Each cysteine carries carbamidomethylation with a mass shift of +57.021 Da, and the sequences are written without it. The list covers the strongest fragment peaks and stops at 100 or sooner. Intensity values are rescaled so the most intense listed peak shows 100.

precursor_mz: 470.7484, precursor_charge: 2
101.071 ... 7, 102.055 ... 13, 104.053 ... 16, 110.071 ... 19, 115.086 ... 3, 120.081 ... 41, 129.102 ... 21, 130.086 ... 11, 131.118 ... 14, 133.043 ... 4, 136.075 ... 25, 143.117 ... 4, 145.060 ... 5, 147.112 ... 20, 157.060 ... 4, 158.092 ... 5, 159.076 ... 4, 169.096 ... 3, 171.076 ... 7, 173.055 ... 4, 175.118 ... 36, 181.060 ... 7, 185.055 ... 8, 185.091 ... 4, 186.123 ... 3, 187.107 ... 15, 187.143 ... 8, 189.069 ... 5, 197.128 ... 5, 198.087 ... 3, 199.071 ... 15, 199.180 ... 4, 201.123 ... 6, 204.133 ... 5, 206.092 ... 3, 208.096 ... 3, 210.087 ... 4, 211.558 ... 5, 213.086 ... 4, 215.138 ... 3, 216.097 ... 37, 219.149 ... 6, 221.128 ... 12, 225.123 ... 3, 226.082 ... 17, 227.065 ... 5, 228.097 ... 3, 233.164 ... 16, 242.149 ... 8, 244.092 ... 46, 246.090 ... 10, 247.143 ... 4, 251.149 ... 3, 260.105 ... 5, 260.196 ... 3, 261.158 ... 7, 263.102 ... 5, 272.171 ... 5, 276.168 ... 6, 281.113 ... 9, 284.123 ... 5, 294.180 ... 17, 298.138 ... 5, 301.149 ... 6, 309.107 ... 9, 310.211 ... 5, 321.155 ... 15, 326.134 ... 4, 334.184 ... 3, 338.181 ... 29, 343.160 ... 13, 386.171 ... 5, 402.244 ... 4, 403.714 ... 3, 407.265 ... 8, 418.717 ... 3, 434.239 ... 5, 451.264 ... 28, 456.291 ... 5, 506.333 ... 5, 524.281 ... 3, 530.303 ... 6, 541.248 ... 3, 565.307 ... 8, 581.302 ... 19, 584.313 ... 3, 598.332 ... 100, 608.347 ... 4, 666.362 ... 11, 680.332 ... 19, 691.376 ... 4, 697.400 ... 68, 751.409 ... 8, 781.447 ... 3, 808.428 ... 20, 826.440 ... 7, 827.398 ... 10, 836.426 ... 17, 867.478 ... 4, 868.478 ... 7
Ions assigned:
175.118  y1 +R
338.181  y2 +Y
451.264  y3 +I
598.332  y4 +F
697.400  y5 +V
826.440  y6 +E
244.092  b2 +NE
343.160  b3 +V
158.092  y1-NH3
321.155  y2-NH3
434.239  y3-NH3
581.302  y4-NH3
808.428  y6-H2O
226.082  b2-H2O
227.065  b2-NH3
326.134  b3-NH3
216.097  a2
219.149  internal VF-CO
233.164  internal FI-CO
247.143  internal VF
261.158  internal FI
102.055  Imm-E
120.081  Imm-F
136.075  Imm-Y
ID: NEVFIYR
Reliability: near certain, 99%
Could also be: none close
Elemental formula: C44H65N11O12 | Calculated mass: 939.4814 Da | Error: +0.9 ppm | Bond coverage: 6 of 6 | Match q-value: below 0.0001 | Protein match: NECAP-like protein CG9132 (LOC116286925, A0A6P8HA62) | Neutral mass: 939.482 Da | Order taken from the database: none

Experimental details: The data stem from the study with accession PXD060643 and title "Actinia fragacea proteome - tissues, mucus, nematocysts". The sample was sourced from Actinia fragacea. Experimental condition: material: nematocysts; extract: SDT buffer protein extract, trypsin digest. The peptides come from proteins digested with trypsin. Run on Q Exactive HF.